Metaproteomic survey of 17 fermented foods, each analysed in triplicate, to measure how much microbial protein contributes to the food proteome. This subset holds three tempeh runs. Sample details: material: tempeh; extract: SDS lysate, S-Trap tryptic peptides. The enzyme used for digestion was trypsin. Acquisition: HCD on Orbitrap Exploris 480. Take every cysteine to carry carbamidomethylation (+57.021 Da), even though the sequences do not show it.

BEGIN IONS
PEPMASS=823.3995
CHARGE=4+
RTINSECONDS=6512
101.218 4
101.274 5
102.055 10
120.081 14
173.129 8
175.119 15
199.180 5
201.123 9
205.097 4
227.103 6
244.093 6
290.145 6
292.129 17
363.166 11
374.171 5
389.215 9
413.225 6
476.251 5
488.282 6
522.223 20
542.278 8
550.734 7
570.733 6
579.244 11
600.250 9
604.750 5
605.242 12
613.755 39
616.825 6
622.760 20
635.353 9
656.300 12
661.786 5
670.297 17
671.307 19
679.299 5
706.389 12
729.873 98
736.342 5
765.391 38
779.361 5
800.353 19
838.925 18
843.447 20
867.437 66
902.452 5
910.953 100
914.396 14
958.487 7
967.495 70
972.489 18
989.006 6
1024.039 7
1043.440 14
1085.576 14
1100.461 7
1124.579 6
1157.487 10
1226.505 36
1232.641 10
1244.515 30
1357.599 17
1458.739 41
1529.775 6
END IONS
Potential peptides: {"RQQEEENEGGSILSGFAPEFLEHAFVVDR": "99%"}
Cleavages seen: 24 of 28 | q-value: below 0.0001 | Order taken from the database: R1-Q3, P18-E19
Assigned peaks: 102.06 (immonium E) | 120.08 (immonium F) | 173.13 (internal-SI-CO) | 175.12 (y1) | 201.12 (internal-SI) | 205.10 (internal-GF) | 227.10 (internal-PE) | 244.09 (internal-EN) | 290.15 (y2) | 292.13 (internal-SGF) | 363.17 (internal-SGFA) | 374.17 (internal-PEF) | 389.22 (y3) | 413.23 (b3) | 488.28 (y4) | 522.22 (b8++) | 550.73 (b9++) | 570.73 (b10-NH3++) | 579.24 (b10++) | 613.76 (b11-H2O++) | 616.83 (y10++) | 622.76 (b11++) | 635.35 (y5) | 670.30 (b12-H2O++) | 671.31 (b5) | 679.30 (b12++) | 706.39 (y6) | 729.87 (y12++) | 765.39 (y13++) | 779.36 (b14++) | 800.35 (b6) | 838.93 (y14++) | 843.45 (y7) | 867.44 (y15++) | 910.95 (y16++) | 914.40 (b7) | 958.49 (y17-H2O++) | 967.50 (y17++) | 972.49 (y8) | 1024.04 (y18++) | 1043.44 (b8) | 1085.58 (y9) | 1100.46 (b9) | 1124.58 (y21++) | 1157.49 (b10) | 1226.51 (b11-H2O) | 1232.64 (y10) | 1244.52 (b11) | 1357.60 (b12) | 1458.74 (y12) | 1529.78 (y13)